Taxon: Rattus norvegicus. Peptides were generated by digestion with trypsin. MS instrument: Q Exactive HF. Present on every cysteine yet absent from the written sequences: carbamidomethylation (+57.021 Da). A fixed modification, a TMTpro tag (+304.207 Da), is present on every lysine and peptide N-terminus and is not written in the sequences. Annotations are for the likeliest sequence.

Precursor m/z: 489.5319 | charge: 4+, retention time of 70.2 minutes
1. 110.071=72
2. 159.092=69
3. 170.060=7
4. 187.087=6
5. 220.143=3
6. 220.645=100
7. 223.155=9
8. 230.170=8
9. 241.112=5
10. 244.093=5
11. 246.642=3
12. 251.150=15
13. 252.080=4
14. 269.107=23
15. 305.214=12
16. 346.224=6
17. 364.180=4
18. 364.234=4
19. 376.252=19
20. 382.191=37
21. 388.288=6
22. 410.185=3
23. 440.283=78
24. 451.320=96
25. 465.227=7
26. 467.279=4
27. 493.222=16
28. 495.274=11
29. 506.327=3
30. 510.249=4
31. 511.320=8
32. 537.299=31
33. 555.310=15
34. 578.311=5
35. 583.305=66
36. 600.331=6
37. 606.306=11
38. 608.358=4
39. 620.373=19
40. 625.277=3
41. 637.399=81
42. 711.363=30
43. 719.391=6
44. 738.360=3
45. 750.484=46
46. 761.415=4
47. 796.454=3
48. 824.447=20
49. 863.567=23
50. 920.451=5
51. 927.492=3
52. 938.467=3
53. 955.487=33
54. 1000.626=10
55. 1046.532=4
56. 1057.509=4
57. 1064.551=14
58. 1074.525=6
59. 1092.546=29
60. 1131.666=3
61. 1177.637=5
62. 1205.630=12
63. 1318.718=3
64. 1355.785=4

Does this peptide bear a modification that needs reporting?
No.

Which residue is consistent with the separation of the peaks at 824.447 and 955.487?
Peak-to-peak difference 131.040; matches methionine (M), residue mass 131.040.

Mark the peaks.
y1 +K: 451.320
y2 +W: 637.399
y3 +L: 750.484
y4 +L: 863.567
y5 +H: 1000.626
y6 +M: 1131.666
b2 +YD: 583.305
b3 +Q: 711.363
b4 +L: 824.447
b5 +M: 955.487
b6 +H: 1092.546
b7 +L: 1205.630
b8 +L: 1318.718
y2-NH3: 620.373
y8-NH3: 1355.785
b5-NH3: 938.467
a1: 440.283
a2: 555.310
a4: 796.454
a5: 927.492
a6: 1064.551
a7: 1177.637
internal HL-CO: 223.155
internal MH-CO: 241.112
internal DQ: 244.093
internal HL: 251.150
internal MH: 269.107
internal HLL: 364.234
internal LMH: 382.191
internal LMHL: 495.274
internal QLMH: 510.249
immonium H: 110.071
immonium W: 159.092
whole tag: 305.214

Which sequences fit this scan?
YDQLMHLLWK
Probability correct: 99%

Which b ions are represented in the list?
b2, b3, b4, b5, b6, b7 and b8.

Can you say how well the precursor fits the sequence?
Expected m/z 489.5322; deviation -0.5 ppm.